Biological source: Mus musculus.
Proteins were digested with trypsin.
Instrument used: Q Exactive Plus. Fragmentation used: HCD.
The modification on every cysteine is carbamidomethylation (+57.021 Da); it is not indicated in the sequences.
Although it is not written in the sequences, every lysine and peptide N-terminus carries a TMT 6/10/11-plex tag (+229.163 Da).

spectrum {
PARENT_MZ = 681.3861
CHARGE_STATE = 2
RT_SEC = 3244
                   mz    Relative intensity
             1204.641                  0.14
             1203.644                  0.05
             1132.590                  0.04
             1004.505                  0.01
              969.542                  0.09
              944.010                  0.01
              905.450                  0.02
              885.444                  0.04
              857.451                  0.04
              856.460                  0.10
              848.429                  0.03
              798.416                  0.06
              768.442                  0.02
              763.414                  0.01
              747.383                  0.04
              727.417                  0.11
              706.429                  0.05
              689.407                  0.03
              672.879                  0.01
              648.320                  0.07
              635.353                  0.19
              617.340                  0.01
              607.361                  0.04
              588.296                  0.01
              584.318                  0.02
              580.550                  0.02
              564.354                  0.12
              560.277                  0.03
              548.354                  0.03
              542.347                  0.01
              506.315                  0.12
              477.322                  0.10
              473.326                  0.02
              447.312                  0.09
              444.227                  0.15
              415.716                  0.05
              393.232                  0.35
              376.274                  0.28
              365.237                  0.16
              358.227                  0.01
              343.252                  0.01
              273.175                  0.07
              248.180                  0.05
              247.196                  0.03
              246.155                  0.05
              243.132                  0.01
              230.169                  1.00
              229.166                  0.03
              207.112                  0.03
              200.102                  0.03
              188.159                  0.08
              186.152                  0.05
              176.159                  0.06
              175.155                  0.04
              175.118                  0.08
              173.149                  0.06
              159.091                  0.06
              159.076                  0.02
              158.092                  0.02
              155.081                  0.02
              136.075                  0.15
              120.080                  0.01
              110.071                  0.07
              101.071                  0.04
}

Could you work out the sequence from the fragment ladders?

The precursor is at m/z 681.3861, its charge is 2+, and its neutral mass is 1360.758 Da.

We read the y series from the C-terminus, starting from water plus a proton (19.018):
y1 376.274: +357.256 = K(+229.16)
y2 477.322: +101.048 = T
y3 564.354: +87.032 = S
y4 727.417: +163.063 = Y
y5 856.460: +129.043 = E
y6 969.542: +113.082 = L/I
Spacing between the final y ion and MH+: 392.22 = Y with the terminal +229.16

b series, read from the N-terminus, beginning at a proton (1.007):
b1 393.232: +392.225 = Y with the terminal +229.16
b2 506.315: +113.083 = L/I
b3 635.353: +129.038 = E
b4 798.416: +163.063 = Y
b5 885.444: +87.028 = S
Mass difference, last b ion to MH+ minus H2O: 458.31 = a mass that would fit K(+229.16) + T

This spectrum was matched to YIEYSTK, which has a computed mass of 1360.764 Da. The masses do not tell L from I, so that choice is not read from the ladders.

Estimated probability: 0.99
Ion assignments: 376.27: y1; 477.32: y2; 564.35: y3; 727.42: y4; 856.46: y5; 969.54: y6; 393.23: b1; 506.32: b2; 635.35: b3; 798.42: b4; 885.44: b5; 365.24: a1; 607.36: a3; 672.88: parent-NH3++; 136.08: Y immonium; 230.17: tag ion